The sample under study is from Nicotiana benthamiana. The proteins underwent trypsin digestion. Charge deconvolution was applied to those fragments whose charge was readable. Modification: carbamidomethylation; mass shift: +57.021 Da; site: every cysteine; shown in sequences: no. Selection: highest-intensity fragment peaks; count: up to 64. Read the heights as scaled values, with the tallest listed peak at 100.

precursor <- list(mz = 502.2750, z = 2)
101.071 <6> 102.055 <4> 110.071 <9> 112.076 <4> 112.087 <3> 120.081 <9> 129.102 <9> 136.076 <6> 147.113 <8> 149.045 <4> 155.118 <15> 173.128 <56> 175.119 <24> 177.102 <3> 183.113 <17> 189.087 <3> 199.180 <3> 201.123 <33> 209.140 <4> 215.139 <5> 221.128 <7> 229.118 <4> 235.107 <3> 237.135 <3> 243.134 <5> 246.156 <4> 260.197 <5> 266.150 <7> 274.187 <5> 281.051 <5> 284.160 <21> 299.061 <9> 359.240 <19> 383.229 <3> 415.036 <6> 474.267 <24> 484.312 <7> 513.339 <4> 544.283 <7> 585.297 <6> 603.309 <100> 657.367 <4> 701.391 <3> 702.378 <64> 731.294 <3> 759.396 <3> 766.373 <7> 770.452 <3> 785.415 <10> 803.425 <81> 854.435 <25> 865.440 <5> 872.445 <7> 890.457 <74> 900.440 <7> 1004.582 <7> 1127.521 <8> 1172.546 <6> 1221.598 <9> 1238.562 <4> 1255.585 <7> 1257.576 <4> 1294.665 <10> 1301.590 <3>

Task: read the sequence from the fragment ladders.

The neutral mass of the precursor (m/z 502.2750, 2+) is 1002.535 Da.

y series from the C-terminal end, starting value H2O + H+ (19.018):
y1 175.119: +156.101 = R
y2 246.156: +71.037 = A
y3 359.240: +113.084 = L/I
y4 474.267: +115.027 = D
y5 603.309: +129.042 = E
y6 702.378: +99.069 = V
y7 803.425: +101.047 = T
y8 890.457: +87.032 = S
MH+ - last y ion: 113.09 = L/I

We match the spectrum to LSTVEDLAR, calculated mass 1002.535 Da. The steps do not tell L from I, so the letters chosen there are not shown by the ladders.

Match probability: 99%
Peak labels: {"175.119": "y(1)", "246.156": "y(2)", "359.240": "y(3)", "474.267": "y(4)", "603.309": "y(5)", "702.378": "y(6)", "803.425": "y(7)", "890.457": "y(8)", "201.123": "b(2)", "585.297": "y(5)-H2O", "785.415": "y(7)-H2O", "872.445": "y(8)-H2O", "183.113": "b(2)-H2O", "284.160": "b(3)-H2O", "383.229": "b(4)-H2O", "173.128": "a(2)", "189.087": "int ST", "229.118": "int VE", "102.055": "immonium E", "112.087": "immonium R-NH3"}